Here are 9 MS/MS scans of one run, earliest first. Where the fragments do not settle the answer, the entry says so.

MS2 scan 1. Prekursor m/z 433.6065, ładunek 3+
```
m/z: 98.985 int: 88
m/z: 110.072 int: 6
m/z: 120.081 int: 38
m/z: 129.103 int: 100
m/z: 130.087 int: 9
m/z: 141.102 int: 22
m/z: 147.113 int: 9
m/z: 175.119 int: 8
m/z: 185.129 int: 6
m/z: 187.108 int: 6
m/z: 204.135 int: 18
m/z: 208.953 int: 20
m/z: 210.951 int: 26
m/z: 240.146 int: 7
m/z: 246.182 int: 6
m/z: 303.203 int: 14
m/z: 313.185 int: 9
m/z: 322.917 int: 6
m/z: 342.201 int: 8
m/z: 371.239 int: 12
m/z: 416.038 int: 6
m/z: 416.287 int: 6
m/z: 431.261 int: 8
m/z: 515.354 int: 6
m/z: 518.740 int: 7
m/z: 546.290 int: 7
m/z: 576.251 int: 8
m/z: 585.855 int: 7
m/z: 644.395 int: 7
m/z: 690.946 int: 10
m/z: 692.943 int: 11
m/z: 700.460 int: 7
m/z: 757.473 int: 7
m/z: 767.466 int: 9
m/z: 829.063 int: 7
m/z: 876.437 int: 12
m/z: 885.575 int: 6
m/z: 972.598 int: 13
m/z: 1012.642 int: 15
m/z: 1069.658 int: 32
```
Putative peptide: not identified
Neutral mass: 1297.798 Da

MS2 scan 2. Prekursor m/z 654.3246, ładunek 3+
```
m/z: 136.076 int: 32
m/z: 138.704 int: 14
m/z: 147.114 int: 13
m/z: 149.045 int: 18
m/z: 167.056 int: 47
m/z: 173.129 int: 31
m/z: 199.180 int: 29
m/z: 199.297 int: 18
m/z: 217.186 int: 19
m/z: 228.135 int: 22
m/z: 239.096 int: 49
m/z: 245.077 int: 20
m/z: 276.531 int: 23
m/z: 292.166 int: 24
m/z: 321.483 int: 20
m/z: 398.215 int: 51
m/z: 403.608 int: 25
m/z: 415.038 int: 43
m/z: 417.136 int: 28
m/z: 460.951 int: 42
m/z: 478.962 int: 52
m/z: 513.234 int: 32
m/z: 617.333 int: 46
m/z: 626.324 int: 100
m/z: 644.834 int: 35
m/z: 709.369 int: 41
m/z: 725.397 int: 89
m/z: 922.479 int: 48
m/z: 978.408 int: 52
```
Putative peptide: YKGEVTASGDDLVIDGH[Carbamidomethyl]K
Reliability: 40%
Also possible: none of these 60%
Neutral mass: 1959.952 Da
Assigned peaks: immonium Y (136.08), y1 (147.11), b2 (292.17), y3 (398.22), y4 (513.23), y5 (626.32), y6 (725.40)

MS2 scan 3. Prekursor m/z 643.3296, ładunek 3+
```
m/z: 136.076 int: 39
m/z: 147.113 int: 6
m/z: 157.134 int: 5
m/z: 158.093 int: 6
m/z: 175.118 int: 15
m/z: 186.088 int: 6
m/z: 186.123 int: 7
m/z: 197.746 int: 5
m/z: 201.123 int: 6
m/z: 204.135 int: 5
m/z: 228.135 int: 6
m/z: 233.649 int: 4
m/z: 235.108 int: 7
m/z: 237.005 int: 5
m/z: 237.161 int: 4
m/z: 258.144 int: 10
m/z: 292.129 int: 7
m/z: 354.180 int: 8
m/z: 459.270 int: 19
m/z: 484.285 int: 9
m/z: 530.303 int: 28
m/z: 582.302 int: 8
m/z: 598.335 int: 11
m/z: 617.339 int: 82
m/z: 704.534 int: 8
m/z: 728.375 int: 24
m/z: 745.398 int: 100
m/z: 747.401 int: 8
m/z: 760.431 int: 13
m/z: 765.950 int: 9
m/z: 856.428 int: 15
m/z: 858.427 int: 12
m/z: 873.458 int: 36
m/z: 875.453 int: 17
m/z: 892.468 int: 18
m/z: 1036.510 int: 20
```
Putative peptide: NAK[Carbamidomethyl]LNFFYQQSAVNAR
Reliability: 65%
Also possible: [Carbamidomethyl]-NAKLNFFYQQSAVNAR 10%; none of these 25%
Localization is not certain.
Neutral mass: 1926.967 Da
Assigned peaks for the first candidate: immonium Y (136.08), a2 (158.09), y1 (175.12), b2 (186.09), int. LN (228.14), int. SAV (258.14), int. YQ (292.13), b3-17 (354.18), y4 (459.27), b4 (484.29), y5 (530.30), b5 (598.34), y6 (617.34), b6-17 (728.38), b6 (745.40), y8-17 (856.43), y8 (873.46), b7-17 (875.45), b7 (892.47), y9 (1036.51)

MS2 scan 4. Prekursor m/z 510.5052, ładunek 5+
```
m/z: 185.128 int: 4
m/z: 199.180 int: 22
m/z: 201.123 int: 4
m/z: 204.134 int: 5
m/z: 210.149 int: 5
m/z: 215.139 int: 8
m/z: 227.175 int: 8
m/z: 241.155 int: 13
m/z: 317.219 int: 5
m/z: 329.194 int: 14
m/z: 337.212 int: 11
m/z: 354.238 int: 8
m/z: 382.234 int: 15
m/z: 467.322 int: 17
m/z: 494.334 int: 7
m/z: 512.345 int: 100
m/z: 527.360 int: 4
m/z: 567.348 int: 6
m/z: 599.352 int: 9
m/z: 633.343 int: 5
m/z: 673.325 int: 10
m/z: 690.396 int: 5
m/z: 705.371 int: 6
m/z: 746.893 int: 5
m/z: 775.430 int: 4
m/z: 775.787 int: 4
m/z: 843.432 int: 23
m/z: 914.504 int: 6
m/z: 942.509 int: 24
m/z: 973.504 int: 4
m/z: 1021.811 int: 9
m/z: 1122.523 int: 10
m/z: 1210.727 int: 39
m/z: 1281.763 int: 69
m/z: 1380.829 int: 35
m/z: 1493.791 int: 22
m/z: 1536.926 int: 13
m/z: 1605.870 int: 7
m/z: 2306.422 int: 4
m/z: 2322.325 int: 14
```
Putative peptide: unassigned
Neutral mass: 2547.490 Da

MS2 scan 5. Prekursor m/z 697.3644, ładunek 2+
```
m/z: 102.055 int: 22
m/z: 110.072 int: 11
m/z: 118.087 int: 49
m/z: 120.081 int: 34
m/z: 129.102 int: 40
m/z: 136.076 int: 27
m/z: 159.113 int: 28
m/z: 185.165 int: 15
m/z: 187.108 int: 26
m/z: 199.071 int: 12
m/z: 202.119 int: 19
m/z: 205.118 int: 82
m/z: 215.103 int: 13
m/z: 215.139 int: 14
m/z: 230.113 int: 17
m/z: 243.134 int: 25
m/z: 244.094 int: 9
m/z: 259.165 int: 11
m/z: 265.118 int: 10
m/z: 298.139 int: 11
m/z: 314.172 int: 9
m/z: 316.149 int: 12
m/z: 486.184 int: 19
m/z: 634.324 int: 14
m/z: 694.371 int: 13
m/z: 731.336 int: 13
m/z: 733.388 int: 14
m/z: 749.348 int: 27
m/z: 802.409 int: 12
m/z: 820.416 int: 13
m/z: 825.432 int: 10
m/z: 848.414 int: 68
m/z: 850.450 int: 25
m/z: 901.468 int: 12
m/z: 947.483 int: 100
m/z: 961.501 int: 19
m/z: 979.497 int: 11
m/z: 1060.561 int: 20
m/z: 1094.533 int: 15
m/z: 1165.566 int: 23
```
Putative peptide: [Formyl]-VSSGFKDVVLESV
Reliability: 75%
Also possible: VS[Formyl]SGFKDVVLESV 10%; none of these 15%
Localization is not certain.
Neutral mass: 1392.714 Da
Assigned peaks for the first candidate: immonium E (102.06), y1 (118.09), immonium F (120.08), a2 (187.11), y2 (205.12), b2 (215.10), int. LE-28 (215.14), int. LE (243.13), int. DVV (314.17), y3-18 (316.15), b6 (634.32), b7-18 (731.34), b7 (749.35), a8 (820.42), b8 (848.41), b9 (947.48), b10 (1060.56)

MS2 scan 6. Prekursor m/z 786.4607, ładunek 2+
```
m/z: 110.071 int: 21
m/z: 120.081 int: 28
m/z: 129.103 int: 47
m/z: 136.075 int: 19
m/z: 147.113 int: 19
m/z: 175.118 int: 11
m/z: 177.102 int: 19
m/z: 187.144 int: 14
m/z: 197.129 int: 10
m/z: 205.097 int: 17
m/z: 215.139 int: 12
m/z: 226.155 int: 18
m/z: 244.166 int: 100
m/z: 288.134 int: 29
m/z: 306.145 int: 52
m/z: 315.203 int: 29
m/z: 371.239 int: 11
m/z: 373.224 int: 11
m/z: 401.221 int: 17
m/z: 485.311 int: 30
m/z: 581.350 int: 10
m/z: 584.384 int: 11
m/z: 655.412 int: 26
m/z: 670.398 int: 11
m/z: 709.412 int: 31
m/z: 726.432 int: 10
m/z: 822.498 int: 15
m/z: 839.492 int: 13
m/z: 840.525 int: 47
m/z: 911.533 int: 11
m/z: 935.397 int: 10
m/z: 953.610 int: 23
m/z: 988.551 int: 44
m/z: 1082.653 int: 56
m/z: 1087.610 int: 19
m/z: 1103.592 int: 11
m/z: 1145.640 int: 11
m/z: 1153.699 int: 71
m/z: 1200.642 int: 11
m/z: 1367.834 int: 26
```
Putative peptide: GFTLAELK[Carbamidomethyl]AVGIAPK
Reliability: 90%
Modified residues: carbamidomethylation on K8
Calculated monoisotopic mass: 1570.9083 Da
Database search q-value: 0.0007
Neutral mass: 1570.907 Da
Assigned peaks: immonium F (120.08), y1-18 (129.10), y1 (147.11), a2 (177.10), int. TL-28 (187.14), int. TL-18 (197.13), b2 (205.10), int. TL (215.14), y2-18 (226.16), y2 (244.17), b3-18 (288.13), b3 (306.15), y3 (315.20), b4-18 (401.22), y5 (485.31), y6 (584.38), y7 (655.41), y8 (840.53), y9 (953.61), b9 (988.55), y10 (1082.65), b10 (1087.61), y11 (1153.70), y13 (1367.83)

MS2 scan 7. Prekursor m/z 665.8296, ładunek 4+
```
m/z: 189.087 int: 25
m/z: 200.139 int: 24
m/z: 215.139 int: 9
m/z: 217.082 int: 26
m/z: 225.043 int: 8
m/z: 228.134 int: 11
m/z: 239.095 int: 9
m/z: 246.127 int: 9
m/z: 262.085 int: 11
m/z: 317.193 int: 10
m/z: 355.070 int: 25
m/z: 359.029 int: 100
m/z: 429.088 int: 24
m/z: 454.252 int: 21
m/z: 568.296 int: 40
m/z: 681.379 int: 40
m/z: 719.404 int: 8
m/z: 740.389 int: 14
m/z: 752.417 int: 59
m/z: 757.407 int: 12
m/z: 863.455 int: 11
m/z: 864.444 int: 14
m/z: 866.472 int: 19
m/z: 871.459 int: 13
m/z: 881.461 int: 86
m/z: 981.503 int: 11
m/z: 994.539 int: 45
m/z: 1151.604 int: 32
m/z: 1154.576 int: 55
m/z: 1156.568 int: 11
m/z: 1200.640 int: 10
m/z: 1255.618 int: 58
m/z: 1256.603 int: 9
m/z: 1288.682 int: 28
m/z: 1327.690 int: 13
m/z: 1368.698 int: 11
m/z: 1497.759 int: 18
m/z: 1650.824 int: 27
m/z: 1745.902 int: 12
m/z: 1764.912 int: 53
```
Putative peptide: SELE[Carbamidomethyl]KLNYEELTC[Carbamidomethyl]LEAINHAAR
Reliability: 40%
Also possible: SELEK[Carbamidomethyl]LNYEELTC[Carbamidomethyl]LEAINHAAR 25%; none of these 35%
Localization is not certain.
Neutral mass: 2659.289 Da
Assigned peaks for the first candidate: a2 (189.09), int. LN-28 (200.14), int. LT (215.14), b2 (217.08), int. LN (228.13), int. TC[Carbamidomethyl] (262.09), y3 (317.19), y4 (454.25), y5 (568.30), y6 (681.38), b6-17 (740.39), y7 (752.42), b6 (757.41), y8-18 (863.46), b7 (871.46), y8 (881.46), y9 (994.54), y10 (1154.58), y11 (1255.62), y12 (1368.70), y13 (1497.76)

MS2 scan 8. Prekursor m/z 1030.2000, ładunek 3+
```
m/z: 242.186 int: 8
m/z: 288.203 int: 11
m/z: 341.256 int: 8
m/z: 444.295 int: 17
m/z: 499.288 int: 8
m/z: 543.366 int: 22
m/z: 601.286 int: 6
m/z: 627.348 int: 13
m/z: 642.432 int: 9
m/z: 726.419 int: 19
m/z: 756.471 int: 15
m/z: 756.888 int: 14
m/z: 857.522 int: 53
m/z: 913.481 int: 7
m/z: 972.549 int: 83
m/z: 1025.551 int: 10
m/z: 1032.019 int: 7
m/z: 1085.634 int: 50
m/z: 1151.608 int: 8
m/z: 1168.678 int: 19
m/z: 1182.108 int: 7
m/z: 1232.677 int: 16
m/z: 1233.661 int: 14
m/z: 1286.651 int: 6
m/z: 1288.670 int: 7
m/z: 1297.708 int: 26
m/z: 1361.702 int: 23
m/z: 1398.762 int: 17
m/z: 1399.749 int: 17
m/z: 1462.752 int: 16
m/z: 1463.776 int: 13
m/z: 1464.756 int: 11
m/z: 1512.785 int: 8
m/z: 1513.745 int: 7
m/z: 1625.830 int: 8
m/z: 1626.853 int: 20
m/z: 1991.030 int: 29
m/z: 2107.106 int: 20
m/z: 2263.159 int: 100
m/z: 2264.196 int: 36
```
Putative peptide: ALGKEQVGELKDEDITEM[Oxidation]LDTNVVGVIR selected as M+1
Reliability: 99%
Modified residues: oxidation on M18
Calculated monoisotopic mass: 3086.5805 Da
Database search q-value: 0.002
Neutral mass: 3087.578 Da (M+1 peak)
Assigned peaks: int. LK (242.19), y2 (288.20), y4 (444.30), b5 (499.29), y5 (543.37), b6 (627.35), y6 (642.43), b7 (726.42), y7 (756.47), b14^2 (756.89), y8 (857.52), y9 (972.55), b10 (1025.55), y18^2 (1032.02), y10 (1085.63), y11-64 (1168.68), y11 (1232.68), y23-17^2 (1286.65), y12-64 (1297.71), y12 (1361.70), y13-64 (1398.76), y13 (1462.75), b15 (1625.83)

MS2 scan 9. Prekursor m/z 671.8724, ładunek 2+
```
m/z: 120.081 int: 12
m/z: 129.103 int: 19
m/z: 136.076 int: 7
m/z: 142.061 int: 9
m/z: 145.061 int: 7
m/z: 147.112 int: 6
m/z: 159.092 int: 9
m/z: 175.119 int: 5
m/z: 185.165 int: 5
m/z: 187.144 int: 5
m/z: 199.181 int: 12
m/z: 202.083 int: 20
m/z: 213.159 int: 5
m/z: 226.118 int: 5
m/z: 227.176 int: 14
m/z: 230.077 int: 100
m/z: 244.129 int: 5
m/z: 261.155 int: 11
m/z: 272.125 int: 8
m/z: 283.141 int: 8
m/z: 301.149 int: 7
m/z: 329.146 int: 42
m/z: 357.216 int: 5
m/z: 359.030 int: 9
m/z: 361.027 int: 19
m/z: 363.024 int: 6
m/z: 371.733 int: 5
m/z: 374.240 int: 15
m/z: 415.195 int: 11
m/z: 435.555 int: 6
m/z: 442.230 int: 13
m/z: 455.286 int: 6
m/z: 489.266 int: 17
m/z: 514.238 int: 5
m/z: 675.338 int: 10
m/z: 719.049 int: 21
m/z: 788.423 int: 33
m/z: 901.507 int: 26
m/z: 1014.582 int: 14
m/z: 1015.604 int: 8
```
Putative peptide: [Carbamidomethyl]-DGVIILWDLNK
Reliability: 60%
Also possible: D[Carbamidomethyl]GVIILWDLNK 15%; none of these 25%
Localization is not certain.
Neutral mass: 1341.730 Da
Assigned peaks for the first candidate: y1-18 (129.10), a1 (145.06), y1 (147.11), immonium W (159.09), int. VI-28 (185.17), int. II-28 (199.18), a2 (202.08), int. VI (213.16), int. II (227.18), b2 (230.08), y2-17 (244.13), y2 (261.16), a3 (301.15), b3 (329.15), y3-17 (357.22), y3 (374.24), int. LWD (415.20), b4 (442.23), y4 (489.27), y5 (675.34), y6 (788.42), y7 (901.51), y8 (1014.58)

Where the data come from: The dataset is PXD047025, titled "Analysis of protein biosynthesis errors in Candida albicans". The biological material was derived from Candida albicans. Experimental condition: strain: T0; genotype: wild type; material: cells; medium: YPD; time: exponential phase (OD 1.0-1.5). Digestion: trypsin. The data come from Q Exactive.